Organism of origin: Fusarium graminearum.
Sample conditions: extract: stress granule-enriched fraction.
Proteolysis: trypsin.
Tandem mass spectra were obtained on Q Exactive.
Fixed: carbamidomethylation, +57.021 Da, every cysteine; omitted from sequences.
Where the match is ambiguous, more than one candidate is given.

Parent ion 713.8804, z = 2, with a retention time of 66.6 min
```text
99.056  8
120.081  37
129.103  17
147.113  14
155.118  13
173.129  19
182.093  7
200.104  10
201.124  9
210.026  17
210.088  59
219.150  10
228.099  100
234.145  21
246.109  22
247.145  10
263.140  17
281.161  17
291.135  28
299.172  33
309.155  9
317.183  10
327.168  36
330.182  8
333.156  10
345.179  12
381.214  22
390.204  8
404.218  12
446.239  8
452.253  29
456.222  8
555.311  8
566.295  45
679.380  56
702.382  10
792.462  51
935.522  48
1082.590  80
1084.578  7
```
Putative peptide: GSTVFE[Methyl]IINAFSK
Estimated probability: 0.90
Elemental formula: C66H103N15O20
Calculated monoisotopic mass: 1425.7504 Da
Matched intensity: 81%
Bonds covered: 10 of 12
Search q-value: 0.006
What each peak is: imm F 120.081, y1-H2O 129.103, y1 147.113, internal-TV-CO 173.129, internal-TV 201.124, internal-VF-CO 219.150, b3-H2O 228.099, y2 234.145, b3 246.109, internal-VF 247.145, internal-FE[Methyl]-CO 263.140, internal-FE[Methyl] 291.135, internal-INA 299.172, a4 317.183, b4-H2O 327.168, internal-NAF 333.156, b4 345.179, y3 381.214, internal-VFE[Methyl] 390.204, internal-FE[Methyl]I 404.218, internal-INAF 446.239, y4 452.253, y5 566.295, y6 679.380, y7 792.462, y8 935.522, y9 1082.590